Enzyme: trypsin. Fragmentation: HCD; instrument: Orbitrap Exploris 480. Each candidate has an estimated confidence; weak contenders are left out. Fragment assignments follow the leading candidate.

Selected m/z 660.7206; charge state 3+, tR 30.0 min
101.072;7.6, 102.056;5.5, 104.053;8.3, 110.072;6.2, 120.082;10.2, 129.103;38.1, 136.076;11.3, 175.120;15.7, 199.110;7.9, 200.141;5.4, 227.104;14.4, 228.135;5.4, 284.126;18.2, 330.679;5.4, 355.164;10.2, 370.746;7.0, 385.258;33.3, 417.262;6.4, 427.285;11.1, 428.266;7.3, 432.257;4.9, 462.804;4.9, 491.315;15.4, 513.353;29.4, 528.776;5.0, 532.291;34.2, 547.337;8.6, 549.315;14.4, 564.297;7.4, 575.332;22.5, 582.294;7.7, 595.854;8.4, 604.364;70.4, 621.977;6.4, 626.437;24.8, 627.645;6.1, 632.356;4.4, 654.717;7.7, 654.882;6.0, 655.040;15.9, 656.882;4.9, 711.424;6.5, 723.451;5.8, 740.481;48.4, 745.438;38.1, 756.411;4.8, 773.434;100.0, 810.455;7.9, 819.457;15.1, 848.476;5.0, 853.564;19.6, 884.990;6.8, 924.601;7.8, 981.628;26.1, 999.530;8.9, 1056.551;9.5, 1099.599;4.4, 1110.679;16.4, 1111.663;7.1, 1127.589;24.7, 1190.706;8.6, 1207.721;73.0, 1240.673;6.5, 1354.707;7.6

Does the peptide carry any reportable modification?
No, nothing to report.

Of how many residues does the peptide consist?
Residue count: 17.

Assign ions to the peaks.
y1: 175.120
y3: 385.258
y4: 513.353
y5: 626.437
y6: 740.481
y6(2+): 370.746
y7: 853.564
y7(2+): 427.285
y8: 924.601
y8(2+): 462.804
y9: 981.628
y9(2+): 491.315
y11: 1207.721
y11(2+): 604.364
b3: 417.262
b4: 532.291
b5(2+): 330.679
b6: 773.434
b8: 999.530
b9: 1056.551
b9(2+): 528.776
b10: 1127.589
b10(2+): 564.297
b11: 1240.673
b12: 1354.707
y6-NH3: 723.451
y11-NH3(2+): 595.854
b6-NH3: 756.411
a6: 745.438
a10: 1099.599
p-H2O(3+): 654.717
p-NH3(3+): 655.040
internal-PE-CO: 199.110
internal-LN-CO: 200.141
internal-PE: 227.104
internal-LN: 228.135
internal-PEG: 284.126
internal-PEGA: 355.164
internal-PEGALN: 582.294
imm. Q: 101.072
imm. E: 102.056
imm. F: 120.082

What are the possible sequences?
RIFDQIPEGALNIKPIR (almost certain)

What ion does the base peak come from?
Identity of m/z 773.434: b6 - the first 6 residues (RIFDQI), charge 1+.

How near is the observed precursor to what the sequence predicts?
The m/z should be 660.7178 in theory, so the error is +4.2 ppm.